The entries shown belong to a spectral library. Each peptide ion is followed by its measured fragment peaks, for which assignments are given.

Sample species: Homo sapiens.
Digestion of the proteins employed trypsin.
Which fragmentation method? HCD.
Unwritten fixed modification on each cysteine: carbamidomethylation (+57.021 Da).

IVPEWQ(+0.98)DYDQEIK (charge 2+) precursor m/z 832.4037
120.082 2
129.103 8 y1-H2O
130.088 2 y1-NH3
136.077 7 imm(Y)
147.114 14 y1
159.081 1
159.093 10 imm(W)
175.121 9
185.167 33 a2
187.073 2
190.486 1
199.110 35 internal PE-CO
212.104 2
213.161 9 b2
227.104 53 internal PE
243.137 2 internal EI
244.095 2 internal DQ
260.199 10 y2
261.159 2
262.154 4
280.106 2
294.952 3
355.072 3
381.999 2
383.983 2
385.978 2
413.186 8 internal PEW
435.238 10
454.978 3
474.270 4
496.991 3
517.303 9 y4
542.229 4 internal PEWQ(+0.98)
562.257 3
571.329 22
573.302 2
632.329 8 y5
657.258 11 internal PEWQ(+0.98)D
668.719 2
673.343 2
678.944 3
717.827 8
725.832 3
726.327 100 y11^2
730.344 4
768.342 2
776.367 3
787.385 4
795.391 13 y6
843.441 4
910.425 18 y7
935.359 3
950.457 12
978.923 2
1021.453 5 y8-H2O
1039.467 23 y8
1063.540 9
1083.487 3
1192.458 9
1225.547 43 y9
1277.672 3
1354.605 12
1355.591 11
1451.637 24 y11
P(correct): 0.99

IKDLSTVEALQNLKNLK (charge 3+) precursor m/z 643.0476
56.050 3
60.045 3 imm(S)
69.070 3
70.066 19
72.081 31 imm(V)
74.061 5 y1^2
84.045 10 imm(E-H2O)
84.081 15 imm(K-NH3)
86.097 100 imm(L/I)
87.056 4 imm(N)
88.039 4 imm(D)
88.106 3
90.095 6
101.071 8 imm(Q)
102.055 9 imm(E)
104.053 9
110.071 11
120.081 20
129.102 84 y1-H2O
130.086 5 y1-NH3
133.127 9
136.075 14
137.116 7
143.118 4
147.112 8 y1
151.137 4
155.127 4
157.133 5
171.112 3
173.128 5
183.148 3
185.127 3
185.164 3
186.122 3
199.180 5
201.068 4
201.123 8
215.139 4
228.133 4
229.117 6
234.123 17
242.185 8 b2
245.074 4
260.196 3 y2
262.118 11
357.215 5 b3
374.239 5 y3
375.201 11
385.205 3
399.188 4
440.259 3
502.333 3 y4
522.303 3
596.370 4
599.677 3
605.350 10 y16^3
635.387 3 y11^2
665.369 7
695.440 3
729.427 6 y13^2
729.915 4
779.404 3
843.474 11 y15^2
910.453 3
P(correct): 0.99

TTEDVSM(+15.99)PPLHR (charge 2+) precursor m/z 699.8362
112.076 3
112.973 5
129.103 4
130.086 5
136.118 2
157.097 4
167.081 4
174.029 2
175.119 12 y1
185.093 18 b2-H2O
203.102 17 b2
221.085 2
230.012 3
231.098 4
239.093 3
244.166 26
245.079 3
256.005 3
256.495 3
274.014 7
280.167 6
284.009 19
297.030 12
305.991 5
312.178 4 y2
313.026 3
314.133 4 b3-H2O
315.040 74
325.152 5
342.084 3
345.423 3
346.123 3 internal TED
424.298 3
429.166 3 b4-H2O
438.239 11
445.250 3
447.176 3 b4
451.925 4
471.990 21
472.281 3
496.990 20
520.997 6
522.314 12 y4
539.006 7
559.333 4
584.775 4
619.367 100 y5
668.343 3
766.395 5 y6
789.432 31 y7-CH4SO
853.435 27 y7
888.502 6 y8-CH4SO
953.521 4
1003.538 6 y9-CH4SO
1067.535 13 y9
1133.565 5
1196.579 4 y10
1386.285 4
P(correct): 0.99